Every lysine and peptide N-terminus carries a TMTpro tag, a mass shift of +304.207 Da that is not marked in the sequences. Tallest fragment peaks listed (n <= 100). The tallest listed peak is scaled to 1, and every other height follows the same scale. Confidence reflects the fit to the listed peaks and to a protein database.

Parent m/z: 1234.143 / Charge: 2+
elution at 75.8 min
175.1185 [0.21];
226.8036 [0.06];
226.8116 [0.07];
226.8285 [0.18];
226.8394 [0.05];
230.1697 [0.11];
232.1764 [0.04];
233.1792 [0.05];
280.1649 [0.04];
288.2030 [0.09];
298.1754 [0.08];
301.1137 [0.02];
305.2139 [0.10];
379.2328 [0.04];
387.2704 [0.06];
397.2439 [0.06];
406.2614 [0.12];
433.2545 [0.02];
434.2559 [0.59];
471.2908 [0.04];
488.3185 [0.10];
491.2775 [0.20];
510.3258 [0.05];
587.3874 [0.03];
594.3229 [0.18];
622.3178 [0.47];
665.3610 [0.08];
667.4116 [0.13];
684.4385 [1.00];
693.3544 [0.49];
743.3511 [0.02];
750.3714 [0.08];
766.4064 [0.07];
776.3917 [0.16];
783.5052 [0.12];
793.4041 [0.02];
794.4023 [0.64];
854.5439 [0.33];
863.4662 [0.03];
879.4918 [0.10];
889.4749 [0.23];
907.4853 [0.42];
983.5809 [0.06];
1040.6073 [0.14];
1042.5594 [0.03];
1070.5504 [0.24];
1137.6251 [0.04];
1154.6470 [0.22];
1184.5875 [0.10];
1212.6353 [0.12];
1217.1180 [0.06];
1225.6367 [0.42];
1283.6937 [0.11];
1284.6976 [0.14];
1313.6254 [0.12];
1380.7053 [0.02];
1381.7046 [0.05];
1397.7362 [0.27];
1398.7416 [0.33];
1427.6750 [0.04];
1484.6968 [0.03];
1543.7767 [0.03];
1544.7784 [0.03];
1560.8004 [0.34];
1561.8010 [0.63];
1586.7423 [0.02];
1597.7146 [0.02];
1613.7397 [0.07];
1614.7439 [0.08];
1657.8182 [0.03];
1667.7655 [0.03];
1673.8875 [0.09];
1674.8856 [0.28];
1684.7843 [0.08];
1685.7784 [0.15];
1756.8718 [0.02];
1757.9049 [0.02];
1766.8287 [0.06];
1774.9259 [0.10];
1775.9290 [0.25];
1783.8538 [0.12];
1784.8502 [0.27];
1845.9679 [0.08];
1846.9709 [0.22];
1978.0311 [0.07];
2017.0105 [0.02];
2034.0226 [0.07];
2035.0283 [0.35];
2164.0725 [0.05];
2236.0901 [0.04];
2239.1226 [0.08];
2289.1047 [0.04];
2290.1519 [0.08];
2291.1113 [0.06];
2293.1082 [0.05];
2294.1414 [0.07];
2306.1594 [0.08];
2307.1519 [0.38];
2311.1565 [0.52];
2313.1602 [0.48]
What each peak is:
m/z 175.12: y1+ +R
m/z 288.20: y2+ +L
m/z 387.27: y3+ +V
m/z 488.32: y4+ +T
m/z 587.39: y5+ +V
m/z 684.44: y6+ +P
m/z 783.51: y7+ +V
m/z 854.54: y8+ +A
m/z 983.58: y9+ +E
m/z 1040.61: y10+ +G
m/z 1154.65: y11+ +N
m/z 1283.69: y12+ +E
m/z 1397.74: y13+ +N
m/z 1560.80: y14+ +Y
m/z 1673.89: y15+ +I
m/z 1774.93: y16+ +T
m/z 1845.97: y17+ +A
m/z 2034.02: y19+ +GM
m/z 434.26: b1+ +E
m/z 491.28: b2+ +G
m/z 622.32: b3+ +M
m/z 693.35: b4+ +A
m/z 794.40: b5+ +T
m/z 907.49: b6+ +I
m/z 1070.55: b7+ +Y
m/z 1184.59: b8+ +N
m/z 1313.63: b9+ +E
m/z 1427.68: b10+ +N
m/z 1484.70: b11+ +G
m/z 1613.74: b12+ +E
m/z 1684.78: b13+ +A
m/z 1783.85: b14+ +V
m/z 471.29: y4-NH3+
m/z 667.41: y6-NH3+
m/z 1137.63: y11-NH3+
m/z 1380.71: y13-NH3+
m/z 1543.78: y14-NH3+
m/z 1757.90: y16-NH3+
m/z 2017.01: y19-NH3+
m/z 776.39: b5-H2O+
m/z 889.47: b6-H2O+
m/z 1766.83: b14-NH3+
m/z 406.26: a1+
m/z 594.32: a3+
m/z 665.36: a4+
m/z 766.41: a5+
m/z 879.49: a6+
m/z 1042.56: a7+
m/z 1225.64: parent-NH3++
m/z 280.16: int. PVT-H2O
m/z 298.18: int. PVT
m/z 301.11: int. ENG
m/z 397.24: int. VPVT
m/z 510.33: int. PVTVL
m/z 305.21: tag ion
m/z 1284.70: y12+ isotope
m/z 1398.74: y13+ isotope
m/z 1544.78: y14-NH3+ isotope
m/z 1561.80: y14+ isotope
m/z 1614.74: b12+ isotope
m/z 1685.78: b13+ isotope
Best match: EGMATIYNENGEAVPVTVLR [99%]
Elemental formula: C101[13C]7H176N26[15N]2O35S | Calculated monoisotopic mass: 2466.2749 Da | Protein: Large ribosomal subunit protein uL3 (rplC, Q6MJ15) | Protein's organism: Bdellovibrio bacteriovorus | Precursor neutral mass: 2466.271 Da

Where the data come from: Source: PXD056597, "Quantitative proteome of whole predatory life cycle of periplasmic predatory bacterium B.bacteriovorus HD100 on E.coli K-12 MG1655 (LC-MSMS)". Taxonomy: Bdellovibrio bacteriovorus HD100. Experimental condition: strain: HD100 and K-12 MG1655; material: cell pellet; genotype: wild type; medium: Ca/HEPES buffer. The protein sample was treated with trypsin for digestion. For these measurements the instrument was Orbitrap Fusion Lumos.